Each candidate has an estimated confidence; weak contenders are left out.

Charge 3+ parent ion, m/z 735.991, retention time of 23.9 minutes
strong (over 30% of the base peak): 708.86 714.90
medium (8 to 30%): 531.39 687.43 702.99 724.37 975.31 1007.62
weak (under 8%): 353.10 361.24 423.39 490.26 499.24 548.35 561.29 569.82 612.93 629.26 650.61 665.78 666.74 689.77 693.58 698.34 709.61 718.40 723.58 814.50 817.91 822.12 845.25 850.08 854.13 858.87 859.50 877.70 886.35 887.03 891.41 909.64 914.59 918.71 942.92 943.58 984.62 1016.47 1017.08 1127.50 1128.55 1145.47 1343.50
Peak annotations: y16^2+ = 975.31, y9^2+ = 531.39, y17-H2O^3+ or y17-NH3^3+ = 687.43, b17-H2O^2+ = 1007.62, y14^2+ = 854.13, y15^2+ = 918.71, b17^2+ = 1016.47, b15-H2O^2+ = 914.59, y16^3+ = 650.61, b9-H2O = 1127.50, y4 = 490.26, y5 = 561.29, b14-H2O^2+ = 850.08, y6 = 698.34, y11^2+ = 666.74, y7^2+ = 423.39, b9-H2O iso1 = 1128.55
Rank 1: EQIENM[Oxidation]IRDSEM[Oxidation]HAEADR
Confidence: 99%
Modified residues: oxidation on M6 and oxidation on M12 | Calculated monoisotopic mass: 2204.9426 Da | From protein: Heat shock 70 kDa protein, mitochondrial, putative (Tb06.4F7.750, Q585X3) | Order not fixed by the main ion series: E1-Q2, N5-I7, R8-D9, S10-E11, E15-D17

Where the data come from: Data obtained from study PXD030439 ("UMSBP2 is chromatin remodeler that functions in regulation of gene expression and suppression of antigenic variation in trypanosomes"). In terms of species, the sample is from Trypanosoma brucei. Recorded for this sample: material: cell lysate; treatment: affinity pull-down with TbUMSBP2 bait; extract: high-salt eluate, SDS-PAGE gel band, tryptic digest. The proteins were cleaved with trypsin. Run on LTQ Orbitrap, fragmented with CID. Fragments were measured at unit resolution, so match them within 0.5 m/z.